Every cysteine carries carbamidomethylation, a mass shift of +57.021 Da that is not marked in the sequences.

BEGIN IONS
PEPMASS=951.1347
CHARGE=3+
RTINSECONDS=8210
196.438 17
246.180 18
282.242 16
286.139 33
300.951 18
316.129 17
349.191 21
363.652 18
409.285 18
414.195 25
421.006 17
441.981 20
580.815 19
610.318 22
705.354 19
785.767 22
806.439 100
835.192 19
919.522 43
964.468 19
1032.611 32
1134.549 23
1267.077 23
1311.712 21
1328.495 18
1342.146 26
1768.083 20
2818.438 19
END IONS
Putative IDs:
1. VADANLNNLARPDTFYEELGSWEVK (prob. 60%)
Fragment assignments:
b3+ 286.139
y19++ 1134.549
y6+ 705.354
y2+ 246.180

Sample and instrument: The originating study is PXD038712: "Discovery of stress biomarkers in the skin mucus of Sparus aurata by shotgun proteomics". The sample material stems from Sparus aurata. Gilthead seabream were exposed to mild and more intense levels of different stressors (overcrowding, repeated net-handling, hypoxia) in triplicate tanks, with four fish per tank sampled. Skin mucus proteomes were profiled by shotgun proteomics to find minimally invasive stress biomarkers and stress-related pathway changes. Recorded for this sample: material: skin mucus; treatment: hypoxia. The digesting enzyme was trypsin. Instrument for these spectra: Q Exactive.